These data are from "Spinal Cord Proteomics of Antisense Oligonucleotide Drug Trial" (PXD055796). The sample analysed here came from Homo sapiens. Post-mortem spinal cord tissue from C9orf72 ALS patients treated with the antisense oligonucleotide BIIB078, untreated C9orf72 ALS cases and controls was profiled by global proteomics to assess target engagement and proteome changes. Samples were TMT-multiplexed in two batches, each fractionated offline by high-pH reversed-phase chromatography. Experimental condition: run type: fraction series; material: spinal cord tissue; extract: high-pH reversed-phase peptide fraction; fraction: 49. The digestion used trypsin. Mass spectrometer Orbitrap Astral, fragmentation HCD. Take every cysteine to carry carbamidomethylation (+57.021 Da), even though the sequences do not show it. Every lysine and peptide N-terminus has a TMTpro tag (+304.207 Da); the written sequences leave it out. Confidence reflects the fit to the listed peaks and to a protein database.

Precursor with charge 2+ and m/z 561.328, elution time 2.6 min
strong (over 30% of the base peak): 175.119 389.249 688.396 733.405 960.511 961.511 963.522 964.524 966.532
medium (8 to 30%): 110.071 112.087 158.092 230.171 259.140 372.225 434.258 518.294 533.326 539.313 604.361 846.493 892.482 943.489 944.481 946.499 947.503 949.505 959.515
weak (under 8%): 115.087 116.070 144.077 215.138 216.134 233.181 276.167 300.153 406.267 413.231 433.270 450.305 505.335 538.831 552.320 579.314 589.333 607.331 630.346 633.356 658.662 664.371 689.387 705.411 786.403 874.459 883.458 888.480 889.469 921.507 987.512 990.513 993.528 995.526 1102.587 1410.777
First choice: EVAELTR (0.99)
Matched intensity: 39%; Protein's organism: Homo sapiens; Neutral mass: 1120.641 Da; Stretches of unproven order: none
Peak assignments: 175.119 is y1 | 733.405 is b4 | 389.249 is y3 | 688.396 is y6 | 604.361 is b3 | 533.326 is b2 | 434.258 is b1 | 259.140 is y2-NH3 | 158.092 is y1-NH3 | 372.225 is y3-NH3 | 846.493 is b5 | 112.087 is imm(R-NH3) | 518.294 is y4 | 589.333 is y5 | 276.167 is y2 | 552.320 is p-H2O^2 | 406.267 is a1 | 300.153 is internal VAE | 705.411 is a4 | 505.335 is a2